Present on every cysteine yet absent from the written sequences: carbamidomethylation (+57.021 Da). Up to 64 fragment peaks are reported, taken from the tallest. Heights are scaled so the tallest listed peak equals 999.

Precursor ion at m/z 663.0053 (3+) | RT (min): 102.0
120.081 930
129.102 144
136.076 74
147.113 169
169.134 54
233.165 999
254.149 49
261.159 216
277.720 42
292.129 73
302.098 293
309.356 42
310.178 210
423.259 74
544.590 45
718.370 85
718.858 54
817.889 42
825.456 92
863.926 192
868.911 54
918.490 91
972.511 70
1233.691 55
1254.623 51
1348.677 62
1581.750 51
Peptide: LFSGFSDTTINHLMLYK
Certainty: high
Modified residues: none
Monoisotopic mass: 1985.9921 Da
Intensity explained: 77%
From protein: Carboxypeptidase (BSQ49_07815, A0A3Q8C9S7)
Protein positions: 116-132
Stretches of unproven order: L1-F2, S3-F5, D7-I10, N11-M14
Fragment assignments: Imm-F at 120.08, y1-H2O at 129.10, Imm-Y at 136.08, y1 at 147.11, a2 at 233.17, b2 at 261.16, int FSG at 292.13, y2 at 310.18, y3 at 423.26, y12²⁺ at 718.37, y15²⁺ at 863.93, y7 at 918.49, y11 at 1348.68

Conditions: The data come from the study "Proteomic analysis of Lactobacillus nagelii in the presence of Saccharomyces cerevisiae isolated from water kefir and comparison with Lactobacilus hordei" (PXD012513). enzyme=trypsin. The mass spectrometer used was Q Exactive HF, with HCD as the fragmentation method.